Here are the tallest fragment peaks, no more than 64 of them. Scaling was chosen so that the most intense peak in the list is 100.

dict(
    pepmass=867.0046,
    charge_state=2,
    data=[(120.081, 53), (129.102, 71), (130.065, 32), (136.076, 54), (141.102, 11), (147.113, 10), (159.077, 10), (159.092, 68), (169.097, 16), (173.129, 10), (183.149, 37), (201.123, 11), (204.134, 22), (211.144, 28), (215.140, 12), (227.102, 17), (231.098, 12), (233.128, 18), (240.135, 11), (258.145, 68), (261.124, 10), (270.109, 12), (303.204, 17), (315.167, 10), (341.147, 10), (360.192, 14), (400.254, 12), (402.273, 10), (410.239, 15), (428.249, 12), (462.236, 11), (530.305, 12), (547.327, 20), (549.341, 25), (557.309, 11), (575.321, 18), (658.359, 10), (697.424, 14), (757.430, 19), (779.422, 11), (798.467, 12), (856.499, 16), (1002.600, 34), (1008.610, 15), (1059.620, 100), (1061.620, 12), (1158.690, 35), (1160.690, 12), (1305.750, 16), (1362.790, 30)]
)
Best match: SGLLGFVGPGSLVFVVGK, probability 99%
Modifications: none
Elemental formula: C83H133N19O21
Precursor error: +1.3 ppm
Matched intensity: 55%
Bond coverage: 11 of 17
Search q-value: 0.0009
Organism: Mus musculus
Order taken from the database: S1-L3, P9-V13
Assigned peaks: 120.081 is F immonium; 129.102 is y1-H2O; 147.113 is y1; 173.129 is internal-SL-CO; 201.123 is internal-SL; 204.134 is y2; 240.135 is b3-H2O; 258.145 is b3; 303.204 is y3; 400.254 is a5; 402.273 is y4; 410.239 is b5-H2O; 428.249 is b5; 530.305 is y11^2+; 547.327 is a6; 549.341 is y5; 557.309 is b6-H2O; 575.321 is b6; 1002.600 is y10; 1059.620 is y11; 1158.690 is y12; 1305.750 is y13; 1362.790 is y14

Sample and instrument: Origin (species): Mus musculus. Conditions of this sample: material: brain. Digested with trypsin. The peptides were measured on Q Exactive.